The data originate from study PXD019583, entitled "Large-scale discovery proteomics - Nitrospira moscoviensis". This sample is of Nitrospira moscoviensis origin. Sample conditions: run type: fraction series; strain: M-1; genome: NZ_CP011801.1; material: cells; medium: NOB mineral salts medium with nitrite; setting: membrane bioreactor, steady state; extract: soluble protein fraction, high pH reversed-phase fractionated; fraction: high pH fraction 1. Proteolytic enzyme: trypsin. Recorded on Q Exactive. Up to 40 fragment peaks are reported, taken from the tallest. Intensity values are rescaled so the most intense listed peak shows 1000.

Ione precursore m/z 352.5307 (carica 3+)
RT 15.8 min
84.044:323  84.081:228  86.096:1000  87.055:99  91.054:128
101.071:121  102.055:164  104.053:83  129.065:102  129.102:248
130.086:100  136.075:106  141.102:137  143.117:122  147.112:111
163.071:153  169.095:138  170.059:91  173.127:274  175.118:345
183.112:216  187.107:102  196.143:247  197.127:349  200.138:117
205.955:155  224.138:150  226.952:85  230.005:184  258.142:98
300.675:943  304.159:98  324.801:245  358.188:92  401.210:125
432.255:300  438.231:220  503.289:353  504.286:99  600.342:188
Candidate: QLVDPAKER [99%]
Modified residues: none; Chemical formula: C45H78N14O15; Theoretical neutral mass: 1054.5771 Da; Precursor mass error: -6.5 ppm; Share of listed intensity explained: 59%; Protein: Leucine--tRNA ligase (leuS, A0A0K2GJ43); Organism: Nitrospira moscoviensis; Measured neutral mass: 1054.570 Da
Fragment matches:
imm. E-H2O: 84.04
imm. K-NH3: 84.08
imm. L/I: 86.10
a1+: 101.07
imm. E: 102.06
internal-PA-CO: 141.10
internal-PA: 169.10
y1+: 175.12
internal-AK: 200.14
b2-H2O+: 224.14
internal-KE: 258.14
y5++: 300.68
y2+: 304.16
y6++: 358.19
y3+: 432.26
b4-H2O+: 438.23
y4+: 503.29
y5+: 600.34